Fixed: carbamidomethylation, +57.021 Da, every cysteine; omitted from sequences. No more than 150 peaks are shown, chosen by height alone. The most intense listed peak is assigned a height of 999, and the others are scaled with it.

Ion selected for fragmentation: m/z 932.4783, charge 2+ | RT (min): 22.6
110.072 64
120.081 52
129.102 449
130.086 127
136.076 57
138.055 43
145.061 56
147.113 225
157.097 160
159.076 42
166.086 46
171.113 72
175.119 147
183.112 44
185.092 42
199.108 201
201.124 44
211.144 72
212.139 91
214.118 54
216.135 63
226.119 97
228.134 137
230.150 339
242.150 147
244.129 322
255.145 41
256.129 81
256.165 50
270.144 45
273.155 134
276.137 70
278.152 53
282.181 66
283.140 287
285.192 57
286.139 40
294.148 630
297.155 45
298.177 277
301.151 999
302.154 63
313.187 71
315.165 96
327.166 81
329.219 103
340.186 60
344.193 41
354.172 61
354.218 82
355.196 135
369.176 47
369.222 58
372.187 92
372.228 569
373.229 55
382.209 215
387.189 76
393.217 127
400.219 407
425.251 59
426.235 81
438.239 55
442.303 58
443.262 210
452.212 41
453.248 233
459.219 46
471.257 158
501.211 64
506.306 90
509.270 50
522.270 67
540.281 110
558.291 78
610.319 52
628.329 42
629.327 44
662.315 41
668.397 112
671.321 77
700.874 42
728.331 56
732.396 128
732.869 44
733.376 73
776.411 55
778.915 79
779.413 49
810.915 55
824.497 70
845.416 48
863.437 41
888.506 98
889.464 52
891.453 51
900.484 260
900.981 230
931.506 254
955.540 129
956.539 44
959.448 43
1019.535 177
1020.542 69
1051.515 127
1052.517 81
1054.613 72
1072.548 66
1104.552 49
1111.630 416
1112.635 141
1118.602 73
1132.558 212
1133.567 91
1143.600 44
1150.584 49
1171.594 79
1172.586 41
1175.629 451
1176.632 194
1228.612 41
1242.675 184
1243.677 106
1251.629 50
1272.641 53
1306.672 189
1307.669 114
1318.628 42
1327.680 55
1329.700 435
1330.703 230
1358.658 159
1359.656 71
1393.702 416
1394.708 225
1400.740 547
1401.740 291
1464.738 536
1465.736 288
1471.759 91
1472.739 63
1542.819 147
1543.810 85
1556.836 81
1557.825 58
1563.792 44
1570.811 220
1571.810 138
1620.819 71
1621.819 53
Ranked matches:
- SGVGVASMGVMRPELVM[+15.9949]K - almost certain, 99%
PTMs: oxidation on M17 | Formula: C78H138N22O24S3 | Monoisotopic mass: 1862.9416 Da | Precursor error: +0.2 ppm | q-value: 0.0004 | Neutral mass: 1862.942 Da | Stretches of unproven order: S1-G2, P13-E14
Assignments: b4 = 301.151; y2 = 294.148; y13-CH4SO = 1400.740; y13 = 1464.738; y10 = 1175.629; y1-H2O = 129.102; y12-CH4SO = 1329.700; y10-CH4SO = 1111.630; y12 = 1393.702; b5 = 400.219; y2-CH4SO = 230.150; b3 = 244.129; y13-CH4SO iso1 = 1401.740; y13 iso1 = 1465.736; b4-H2O = 283.140; p-CH4SO++ = 900.484; b6-H2O = 453.248; p-CH4SO++ iso1 = 900.981; y12-CH4SO iso1 = 1330.703; y1 = 147.113; y12 iso1 = 1394.708; b16 = 1570.811; b5-H2O = 382.209; b12 = 1132.558; a6 = 443.262; y10 iso1 = 1176.632; y11 = 1306.672; y11-CH4SO = 1242.675; y8 = 1019.535; int. GV = 157.097; b14 = 1358.658; b6 = 471.257; a16 = 1542.819; y10-CH4SO iso1 = 1112.635; b16 iso1 = 1571.810; int. GVA = 228.134; a4 = 273.155; y8-CH4SO = 955.540; y6 = 732.396; y3 = 393.217; y1-NH3 = 130.086; y11 iso1 = 1307.669; y6-CH4SO = 668.397; b7-H2O = 540.281; y11-CH4SO iso1 = 1243.677; y3-CH4SO = 329.219; y7 = 888.506; b3-H2O = 226.119; int. GVAS = 315.165; b12 iso1 = 1133.567; y4 = 506.306; a16 iso1 = 1543.810; y15-CH4SO = 1556.836; y15-CH4SO++ = 778.915; b7 = 558.291; b8-H2O = 671.321; y9 = 1118.602; y13++ iso1 = 733.376; int. VA = 171.113; y9-CH4SO = 1054.613; y15 = 1620.819; b14 iso1 = 1359.656; int. GVGV = 313.187; y7-CH4SO = 824.497; y2-H2O = 276.137; y8 iso1 = 1020.542; b4 iso1 = 302.154; a3 = 216.135; int. PEL = 340.186; y4-CH4SO = 442.303; b2 = 145.061; y15++ = 810.915; int. GVG = 214.118; y15 iso1 = 1621.819; int. VGV = 256.165; y15-CH4SO++ iso1 = 779.413; b10 = 845.416; y13++ = 732.869; y8-CH4SO iso1 = 956.539; int. AS = 159.076; y13-CH4SO++ = 700.874

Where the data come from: Cleavage enzyme: trypsin. The measurements were made on Q Exactive.